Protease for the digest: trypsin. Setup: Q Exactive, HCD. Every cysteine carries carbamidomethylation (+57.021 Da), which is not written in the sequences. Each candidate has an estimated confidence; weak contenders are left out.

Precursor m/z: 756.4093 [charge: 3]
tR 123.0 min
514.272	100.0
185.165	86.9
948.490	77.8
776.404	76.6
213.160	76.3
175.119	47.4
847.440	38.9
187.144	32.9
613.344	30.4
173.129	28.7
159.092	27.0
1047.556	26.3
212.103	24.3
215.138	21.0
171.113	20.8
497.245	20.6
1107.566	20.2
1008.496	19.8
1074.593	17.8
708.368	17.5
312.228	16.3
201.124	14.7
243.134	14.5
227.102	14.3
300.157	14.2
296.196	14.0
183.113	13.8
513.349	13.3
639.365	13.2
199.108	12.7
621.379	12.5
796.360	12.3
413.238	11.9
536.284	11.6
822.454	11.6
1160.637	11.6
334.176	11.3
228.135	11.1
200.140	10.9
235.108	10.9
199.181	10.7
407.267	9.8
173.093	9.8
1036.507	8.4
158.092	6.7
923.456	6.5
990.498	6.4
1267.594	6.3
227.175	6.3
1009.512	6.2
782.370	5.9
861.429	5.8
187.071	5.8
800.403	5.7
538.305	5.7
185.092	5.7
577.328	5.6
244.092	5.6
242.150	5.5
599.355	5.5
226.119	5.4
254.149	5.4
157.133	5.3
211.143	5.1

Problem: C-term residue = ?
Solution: Arginine, written R.

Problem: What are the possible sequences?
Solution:
- VIVAEFDSFVLVTAYVPNAGR - 99%

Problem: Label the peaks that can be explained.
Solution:
  175.119 y1
  514.272 y5
  613.344 y6
  776.404 y7
  847.440 y8
  948.490 y9
  1047.556 y10
  1160.637 y11
  213.160 b2
  312.228 b3
  861.429 b8
  1008.496 b9
  1107.566 b10
  158.092 y1-NH3
  497.245 y5-NH3
  990.498 b9-H2O
  185.165 a2
  171.113 VA internal
  173.093 TA internal
  173.129 VT-CO internal
  183.113 VT-H2O internal
  201.124 VT internal
  212.103 PN internal
  235.108 SF internal
  300.157 VAE internal
  334.176 SFV internal
  413.238 IVAE internal

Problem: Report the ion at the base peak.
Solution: Peak at m/z 514.272, assigned y5: the last 5 residues (PNAGR), charge 1+.

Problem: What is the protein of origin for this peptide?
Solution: DNA repair nuclease/redox regulator APEX1 (APEX1, P27695), residues 157 to 177.